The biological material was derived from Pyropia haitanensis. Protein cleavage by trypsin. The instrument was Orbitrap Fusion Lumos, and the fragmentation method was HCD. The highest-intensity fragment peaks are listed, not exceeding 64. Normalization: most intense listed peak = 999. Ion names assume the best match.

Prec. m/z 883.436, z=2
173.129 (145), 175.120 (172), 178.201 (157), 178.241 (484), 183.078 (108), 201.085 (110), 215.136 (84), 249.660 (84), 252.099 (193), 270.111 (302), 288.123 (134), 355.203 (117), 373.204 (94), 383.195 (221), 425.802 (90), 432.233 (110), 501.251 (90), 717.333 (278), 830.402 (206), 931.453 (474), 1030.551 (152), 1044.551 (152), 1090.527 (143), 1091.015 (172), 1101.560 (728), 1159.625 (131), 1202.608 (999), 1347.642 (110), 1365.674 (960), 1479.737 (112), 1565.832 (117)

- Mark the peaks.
  175.12 y(1), 183.08 b(2)-18, 201.09 b(2), 270.11 b(3)-18, 288.12 b(3), 383.20 b(4)-18, 501.25 y(3), 717.33 y(5), 830.40 y(6), 931.45 y(7), 1044.55 y(8), 1101.56 y(9), 1202.61 y(10), 1347.64 y(11)-18, 1365.67 y(11)

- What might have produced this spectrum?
  EASIYTGITISEYYR
Est. probability: 0.99

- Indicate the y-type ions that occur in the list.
  y1, y3, y5, y6, y7, y8, y9, y10 and y11.

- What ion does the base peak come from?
  The signal at m/z 1202.608 corresponds to y(10), namely the last 10 residues (TGITISEYYR), charge 1+.

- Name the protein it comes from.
  Uncharacterized protein (I4F81_012465, A0ACC3CI98, Pyropia yezoensis), residues 319 to 333.

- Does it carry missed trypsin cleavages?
  No missed cleavages.